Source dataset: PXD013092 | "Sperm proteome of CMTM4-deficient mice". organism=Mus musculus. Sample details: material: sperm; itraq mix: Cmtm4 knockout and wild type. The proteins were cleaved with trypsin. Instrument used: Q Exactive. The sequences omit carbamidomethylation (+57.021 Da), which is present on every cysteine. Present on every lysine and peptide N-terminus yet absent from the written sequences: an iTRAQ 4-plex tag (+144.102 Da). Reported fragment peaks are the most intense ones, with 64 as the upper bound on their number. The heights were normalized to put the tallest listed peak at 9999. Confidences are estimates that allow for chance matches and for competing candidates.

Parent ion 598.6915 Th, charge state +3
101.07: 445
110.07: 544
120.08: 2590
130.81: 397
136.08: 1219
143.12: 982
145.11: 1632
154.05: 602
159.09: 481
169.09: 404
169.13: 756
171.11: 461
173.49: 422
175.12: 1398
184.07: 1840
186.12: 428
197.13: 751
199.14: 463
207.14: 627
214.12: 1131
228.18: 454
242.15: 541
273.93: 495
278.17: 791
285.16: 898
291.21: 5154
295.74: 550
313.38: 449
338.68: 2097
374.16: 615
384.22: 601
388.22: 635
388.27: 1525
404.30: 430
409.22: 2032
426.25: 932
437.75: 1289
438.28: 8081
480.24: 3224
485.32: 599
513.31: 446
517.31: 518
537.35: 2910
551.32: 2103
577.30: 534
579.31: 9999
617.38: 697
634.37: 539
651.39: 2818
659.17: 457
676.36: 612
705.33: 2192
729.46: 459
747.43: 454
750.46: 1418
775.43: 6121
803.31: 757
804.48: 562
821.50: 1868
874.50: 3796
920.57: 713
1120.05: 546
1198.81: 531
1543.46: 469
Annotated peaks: 291.21 y1+; 438.28 y2+; 537.35 y3+; 651.39 y4+; 750.46 y5+; 821.50 y6+; 920.57 y7+; 480.24 b3+; 579.31 b4+; 676.36 b5+; 775.43 b6+; 874.50 b7+; 634.37 y4-NH3+; 804.48 y6-NH3+; 551.32 a4+; 747.43 a6+; 143.12 internal VA-CO; 169.13 internal VP-CO; 171.11 internal VA; 186.12 internal VN-CO; 197.13 internal VP; 199.14 internal VV; 214.12 internal VN; 285.16 internal AVN; 384.22 internal VAVN; 120.08 F immonium; 145.11 tag ion
Best match: MFGVPVVVAVNVFK (0.99)
Modifications: only the fixed ones | Elemental formula: C81[13C]6H140N18[15N]2O18S | Monoisotopic mass: 1793.0517 Da | Mass error: +0.5 ppm | Explained intensity: 67% | Backbone bonds with an ion: 11 of 13 | From protein: C-1-tetrahydrofolate synthase, cytoplasmic (Mthfd1, Q922D8) | Position in protein: 747-760 | Species: Mus musculus | Observed mass: 1793.053 Da | Order not shown by the fragments: M1-G3